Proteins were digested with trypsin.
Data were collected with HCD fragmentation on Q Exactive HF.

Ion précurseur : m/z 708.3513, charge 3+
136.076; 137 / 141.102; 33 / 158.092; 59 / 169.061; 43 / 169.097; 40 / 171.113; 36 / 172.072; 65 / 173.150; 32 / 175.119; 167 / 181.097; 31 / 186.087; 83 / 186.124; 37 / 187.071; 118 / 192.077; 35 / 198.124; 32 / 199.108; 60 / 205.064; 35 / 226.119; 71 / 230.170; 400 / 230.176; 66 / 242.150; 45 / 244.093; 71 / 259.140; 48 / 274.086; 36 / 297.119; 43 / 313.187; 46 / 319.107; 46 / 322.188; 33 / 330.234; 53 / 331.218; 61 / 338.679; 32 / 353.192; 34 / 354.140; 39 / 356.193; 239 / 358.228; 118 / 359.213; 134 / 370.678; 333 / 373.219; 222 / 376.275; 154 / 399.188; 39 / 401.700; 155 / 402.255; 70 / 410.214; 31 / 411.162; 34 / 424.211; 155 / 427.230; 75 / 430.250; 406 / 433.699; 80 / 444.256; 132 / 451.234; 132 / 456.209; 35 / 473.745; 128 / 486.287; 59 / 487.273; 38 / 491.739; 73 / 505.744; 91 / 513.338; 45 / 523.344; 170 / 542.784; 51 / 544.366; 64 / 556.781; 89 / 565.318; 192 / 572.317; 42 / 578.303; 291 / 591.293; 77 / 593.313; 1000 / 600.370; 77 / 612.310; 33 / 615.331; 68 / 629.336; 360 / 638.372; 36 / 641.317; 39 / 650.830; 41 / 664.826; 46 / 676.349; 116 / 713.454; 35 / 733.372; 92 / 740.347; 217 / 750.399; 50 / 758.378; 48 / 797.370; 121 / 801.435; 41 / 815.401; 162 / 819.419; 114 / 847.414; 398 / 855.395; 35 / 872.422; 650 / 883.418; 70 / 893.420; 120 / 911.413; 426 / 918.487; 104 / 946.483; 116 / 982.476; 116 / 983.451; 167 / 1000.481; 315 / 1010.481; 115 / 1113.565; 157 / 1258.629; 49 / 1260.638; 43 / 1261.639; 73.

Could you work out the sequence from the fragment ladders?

Precursor m/z 708.3513, charge 3+, neutral mass 2122.032 Da.

y series, C-terminal residue first, counted from water plus a proton (19.018):
y1 175.119: +156.101 = R
y3 373.219: +198.100 = tentatively P + T, order unknown
y4 444.256: +71.037 = A
y5 572.317: +128.061 = Q
y6 629.336: +57.019 = G
y7 758.378: +129.042 = E
y8 815.401: +57.023 = G
y9 872.422: +57.021 = G
y10 1000.481: +128.059 = Q
y11 1113.565: +113.084 = L/I
Last y -> MH+ (whole peptide): 1009.47 = a stretch that the mass alone does not identify

We read the b series from the N-terminus, starting from a proton (1.007):
b1 359.213: +358.206 = E with the terminal +229.16
b2 430.250: +71.037 = A
b3 593.313: +163.063 = Y
b4 740.347: +147.034 = M(+15.99)
b5 797.370: +57.023 = G
b6 911.413: +114.043 = N
b7 1010.481: +99.068 = V

Putting the steps together: [+229.1629]-EAYM[+15.9949]GNVLQGGEGQA[gap 198.100]R. This is not a full sequence. L = Leu or Ile.

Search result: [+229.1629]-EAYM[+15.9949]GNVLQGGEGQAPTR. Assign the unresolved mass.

198.100 = PT (calculated 198.100)
The peptide's calculated mass is 2122.032 Da.

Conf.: very strong, 99%
Assigned peaks: 136.08 (Y immonium) | 141.10 (internal AP-CO) | 158.09 (y1-NH3) | 169.06 (internal GE-H2O) | 169.10 (internal AP) | 171.11 (internal PT-CO) | 172.07 (internal GN) | 175.12 (y1) | 181.10 (internal PT-H2O) | 186.09 (internal QG) | 187.07 (internal GE) | 199.11 (internal PT) | 205.06 (internal M[+15.9949]G) | 230.17 (tag ion) | 242.15 (internal LQ) | 244.09 (internal GGE) | 259.14 (y2-NH3) | 319.11 (internal M[+15.9949]GN) | 331.22 (a1) | 356.19 (y3-NH3) | 359.21 (b1) | 373.22 (y3) | 402.26 (a2) | 427.23 (y4-NH3) | 430.25 (b2) | 444.26 (y4) | 491.74 (y10-H2O++) | 565.32 (a3) | 572.32 (y5) | 593.31 (b3) | 612.31 (y6-NH3) | 629.34 (y6) | 676.35 (b4-CH4SO) | 733.37 (b5-CH4SO) | 740.35 (b4) | 758.38 (y7) | 797.37 (b5) | 815.40 (y8) | 847.41 (b6-CH4SO) | 855.40 (y9-NH3) | 872.42 (y9) | 883.42 (a6) | 911.41 (b6) | 946.48 (b7-CH4SO) | 982.48 (y10-H2O) | 983.45 (y10-NH3) | 1000.48 (y10) | 1010.48 (b7) | 1113.57 (y11)
Probably co-isolated: [+229.1629]-QQEYDFK[+229.1629], 2+, precursor 708.38. Ions: 376.28 (y1) | 486.29 (b2) | 523.34 (y2) | 615.33 (b3) | 638.37 (y3) | 801.44 (y4) | 893.42 (b5)